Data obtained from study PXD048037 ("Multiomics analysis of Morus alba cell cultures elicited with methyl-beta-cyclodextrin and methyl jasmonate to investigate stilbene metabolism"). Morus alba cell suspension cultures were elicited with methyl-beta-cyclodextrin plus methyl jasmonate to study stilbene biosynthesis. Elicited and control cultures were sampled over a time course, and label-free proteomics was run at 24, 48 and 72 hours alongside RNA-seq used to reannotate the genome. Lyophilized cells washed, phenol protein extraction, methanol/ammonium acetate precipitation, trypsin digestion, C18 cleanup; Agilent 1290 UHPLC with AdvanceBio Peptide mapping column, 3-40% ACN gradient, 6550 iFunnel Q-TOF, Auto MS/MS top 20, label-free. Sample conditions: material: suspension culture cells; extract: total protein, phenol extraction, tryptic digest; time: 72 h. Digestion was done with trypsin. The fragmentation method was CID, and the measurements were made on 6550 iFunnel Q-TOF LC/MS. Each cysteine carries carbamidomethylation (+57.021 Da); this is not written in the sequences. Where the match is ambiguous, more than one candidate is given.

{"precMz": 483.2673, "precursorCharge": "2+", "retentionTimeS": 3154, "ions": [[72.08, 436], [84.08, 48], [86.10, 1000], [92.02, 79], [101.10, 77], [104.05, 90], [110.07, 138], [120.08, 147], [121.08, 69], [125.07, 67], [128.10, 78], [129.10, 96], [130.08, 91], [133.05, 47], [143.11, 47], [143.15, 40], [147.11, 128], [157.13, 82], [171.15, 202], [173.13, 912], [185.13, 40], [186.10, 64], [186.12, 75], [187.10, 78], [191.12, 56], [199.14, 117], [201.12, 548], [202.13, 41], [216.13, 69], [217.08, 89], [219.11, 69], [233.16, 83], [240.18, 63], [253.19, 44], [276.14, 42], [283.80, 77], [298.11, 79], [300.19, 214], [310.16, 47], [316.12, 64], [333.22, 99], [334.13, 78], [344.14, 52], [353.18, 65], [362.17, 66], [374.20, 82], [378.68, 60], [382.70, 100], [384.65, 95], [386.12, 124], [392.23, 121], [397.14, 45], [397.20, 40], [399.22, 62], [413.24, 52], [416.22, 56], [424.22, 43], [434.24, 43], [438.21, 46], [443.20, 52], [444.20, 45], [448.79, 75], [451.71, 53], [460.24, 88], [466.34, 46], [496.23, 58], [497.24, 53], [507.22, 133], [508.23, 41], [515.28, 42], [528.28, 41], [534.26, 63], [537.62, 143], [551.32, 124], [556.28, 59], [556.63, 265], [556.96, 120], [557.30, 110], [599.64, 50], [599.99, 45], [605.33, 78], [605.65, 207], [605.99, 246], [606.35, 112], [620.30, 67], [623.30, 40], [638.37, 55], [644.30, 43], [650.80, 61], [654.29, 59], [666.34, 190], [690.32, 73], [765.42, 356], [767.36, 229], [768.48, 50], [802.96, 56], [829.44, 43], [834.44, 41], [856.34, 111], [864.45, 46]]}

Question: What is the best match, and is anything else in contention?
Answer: SLVDFAVSK
Match confidence: good

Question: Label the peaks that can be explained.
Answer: y3+ at 333.22 | y5+ at 551.32 | y6+ at 666.34 | y7+ at 765.42 | b2+ at 201.12 | b3+ at 300.19 | y2-H2O+ at 216.13 | b4-H2O+ at 397.20 | a2+ at 173.13 | immonium V at 72.08 | immonium L/I at 86.10 | immonium F at 120.08

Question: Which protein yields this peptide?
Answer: Momilactone A synthase (L484_018863, W9S0C3, Morus notabilis), residues 119 to 127.